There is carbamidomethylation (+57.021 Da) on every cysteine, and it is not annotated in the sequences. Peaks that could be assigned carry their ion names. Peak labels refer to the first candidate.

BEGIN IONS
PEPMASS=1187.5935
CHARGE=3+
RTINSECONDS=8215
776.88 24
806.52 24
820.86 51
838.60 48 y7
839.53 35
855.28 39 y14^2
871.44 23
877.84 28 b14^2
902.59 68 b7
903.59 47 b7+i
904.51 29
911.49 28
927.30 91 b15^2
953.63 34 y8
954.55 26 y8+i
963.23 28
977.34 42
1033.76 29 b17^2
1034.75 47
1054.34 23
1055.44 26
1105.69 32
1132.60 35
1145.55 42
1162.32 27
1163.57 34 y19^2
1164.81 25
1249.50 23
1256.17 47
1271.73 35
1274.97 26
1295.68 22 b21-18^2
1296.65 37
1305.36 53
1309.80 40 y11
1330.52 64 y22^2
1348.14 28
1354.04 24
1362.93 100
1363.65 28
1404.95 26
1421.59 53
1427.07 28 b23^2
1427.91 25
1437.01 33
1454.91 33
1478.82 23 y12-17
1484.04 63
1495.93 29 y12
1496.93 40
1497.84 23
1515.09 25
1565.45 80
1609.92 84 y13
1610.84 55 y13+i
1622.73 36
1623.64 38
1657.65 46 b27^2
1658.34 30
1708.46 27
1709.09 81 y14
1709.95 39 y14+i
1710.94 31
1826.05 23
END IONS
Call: YQNKRPDYIGAFWNVVNWEKVDELYNATK (good, 90%)
Modified residues: none; Monoisotopic mass: 3559.7525 Da; Error: +1.7 ppm; Intensity explained: 38%; Backbone bonds with an ion: 11 of 28; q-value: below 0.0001; Source protein: Superoxide dismutase [Mn/Fe] 1 (sodA, P0A0J1); Location: 171-199; Species: Staphylococcus aureus; Order not fixed by the main ion series: Y1-D7, Y8-G10, A11-N14, E19-V21, L24-A27, T28-K29

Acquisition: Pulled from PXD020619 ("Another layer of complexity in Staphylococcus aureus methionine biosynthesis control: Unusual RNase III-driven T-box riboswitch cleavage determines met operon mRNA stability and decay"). The sample was taken from Staphylococcus aureus subsp. aureus str. Newman. Proteins were cut into peptides with trypsin. Fragmentation was done with CID. Expect fragment mass errors of up to 0.5 m/z.